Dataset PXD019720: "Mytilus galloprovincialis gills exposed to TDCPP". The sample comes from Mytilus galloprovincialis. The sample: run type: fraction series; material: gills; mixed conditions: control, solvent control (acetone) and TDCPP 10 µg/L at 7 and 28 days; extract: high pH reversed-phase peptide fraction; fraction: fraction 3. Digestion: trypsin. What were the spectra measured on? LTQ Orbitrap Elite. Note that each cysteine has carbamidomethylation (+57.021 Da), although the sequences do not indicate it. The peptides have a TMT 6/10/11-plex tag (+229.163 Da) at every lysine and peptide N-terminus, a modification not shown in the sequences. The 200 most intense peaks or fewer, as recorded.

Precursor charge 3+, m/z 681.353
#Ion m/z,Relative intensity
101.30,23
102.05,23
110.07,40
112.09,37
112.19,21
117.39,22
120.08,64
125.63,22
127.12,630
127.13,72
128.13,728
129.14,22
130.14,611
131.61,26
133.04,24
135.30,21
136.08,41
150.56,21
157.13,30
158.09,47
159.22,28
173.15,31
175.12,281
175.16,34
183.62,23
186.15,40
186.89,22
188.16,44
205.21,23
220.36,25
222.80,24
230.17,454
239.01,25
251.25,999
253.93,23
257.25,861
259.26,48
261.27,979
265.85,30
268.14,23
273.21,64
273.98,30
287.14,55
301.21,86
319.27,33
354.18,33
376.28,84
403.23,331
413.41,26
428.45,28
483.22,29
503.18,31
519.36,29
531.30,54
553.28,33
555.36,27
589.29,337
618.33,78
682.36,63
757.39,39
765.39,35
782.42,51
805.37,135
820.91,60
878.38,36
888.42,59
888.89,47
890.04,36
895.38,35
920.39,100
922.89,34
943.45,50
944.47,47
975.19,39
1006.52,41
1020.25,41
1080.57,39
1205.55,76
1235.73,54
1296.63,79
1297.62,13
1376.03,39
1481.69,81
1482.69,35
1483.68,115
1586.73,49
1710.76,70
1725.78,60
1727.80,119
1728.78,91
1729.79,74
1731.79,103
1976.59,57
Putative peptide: ATESFKDTDADVER
Est. probability: 99%
Mods: only the fixed ones
Monoisotopic mass: 2041.0370 Da
Share of listed intensity explained: 42%
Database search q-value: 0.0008
Precursor neutral mass: 2041.037 Da
Order not shown by the fragments: T2-E3, T8-D9, A10-D11, V12-E13
Peaks accounted for: reporter ion = 128.13 | reporter ion = 127.12 | reporter ion = 130.14 | tag ion = 230.17 | y5 = 589.29 | y3 = 403.23 | y1 = 175.12 | y7 = 805.37 | y8 = 920.39 | b1 = 301.21 | b4 = 618.33 | reporter ion = 127.13 | a1 = 273.21 | F immonium = 120.08 | y2-NH3 = 287.14 | b3 = 531.30 | y1-NH3 = 158.09 | R-NH3 immonium = 112.09 | b5 = 765.39 | E immonium = 102.05 | reporter ion = 129.14